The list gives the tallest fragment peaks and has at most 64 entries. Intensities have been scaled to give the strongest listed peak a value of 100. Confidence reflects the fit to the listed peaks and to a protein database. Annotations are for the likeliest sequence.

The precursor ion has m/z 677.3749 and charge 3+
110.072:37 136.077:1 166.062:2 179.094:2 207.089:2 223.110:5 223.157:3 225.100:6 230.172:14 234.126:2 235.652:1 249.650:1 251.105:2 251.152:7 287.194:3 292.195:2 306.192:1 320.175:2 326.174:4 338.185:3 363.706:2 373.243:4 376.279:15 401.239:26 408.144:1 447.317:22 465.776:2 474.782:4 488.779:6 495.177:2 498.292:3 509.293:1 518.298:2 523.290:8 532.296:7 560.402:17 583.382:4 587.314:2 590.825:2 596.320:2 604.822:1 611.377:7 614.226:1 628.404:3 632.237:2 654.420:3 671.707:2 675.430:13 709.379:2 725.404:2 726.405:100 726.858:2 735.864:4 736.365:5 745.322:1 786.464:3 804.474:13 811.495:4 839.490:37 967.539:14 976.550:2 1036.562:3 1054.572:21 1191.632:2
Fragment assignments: 376.28 is y1 +K(tmt), 447.32 is y2 +A, 560.40 is y3 +I, 675.43 is y4 +D, 804.47 is y5 +E, 967.54 is y6 +Y, 1054.57 is y7 +S, 1191.63 is y8 +H, 596.32 is y8²⁺, 287.19 is b1 +(tmt)-G, 401.24 is b2 +N, 498.29 is b3 +P, 611.38 is b4 +L, 726.41 is b5 +D, 839.49 is b6 +L, 976.55 is b7 +H, 488.78 is b7²⁺, 532.30 is b8²⁺ +S, 735.86 is b11²⁺ +YED, 786.46 is y5-H2O, 1036.56 is y7-H2O, 587.31 is y8-H2O²⁺, 709.38 is b5-NH3, 523.29 is b8-H2O²⁺, 604.82 is b9-H2O²⁺, 726.86 is b11-H2O²⁺, 373.24 is a2, 583.38 is a4, 811.50 is a6, 671.71 is precursor-NH3³⁺, 207.09 is internal HS-H2O, 223.11 is internal SY-CO, 223.16 is internal LH-CO, 225.10 is internal HS, 251.11 is internal SY, 251.15 is internal LH, 320.18 is internal LHS-H2O, 326.17 is internal PLD, 338.19 is internal LHS, 408.14 is internal YED, 495.18 is internal SYED, 110.07 is H immonium, 136.08 is Y immonium, 230.17 is cleaved tag, 736.37 is b11²⁺+i
Ranked matches:
- (tmt)-GNPLDLHSYEDIAK(tmt)	0.99
Elemental formula: C85[13C]8H146N20[15N]2O28
Cleavages seen: 13 of 13
Protein: Ectoine/hydroxyectoine ABC transporter solute-binding protein (Dhaf_0746, B8FW24)
Order taken from the database: none

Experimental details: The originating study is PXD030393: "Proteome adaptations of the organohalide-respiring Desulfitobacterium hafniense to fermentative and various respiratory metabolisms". Taxon: Desulfitobacterium hafniense DCB-2. Sample conditions: strain: DCB-2; material: cells; extract: OFF-Gel peptide fraction; fraction: 02. Proteins were cut into peptides with trypsin. MS2 spectra: HCD, acquired on Orbitrap Fusion Lumos.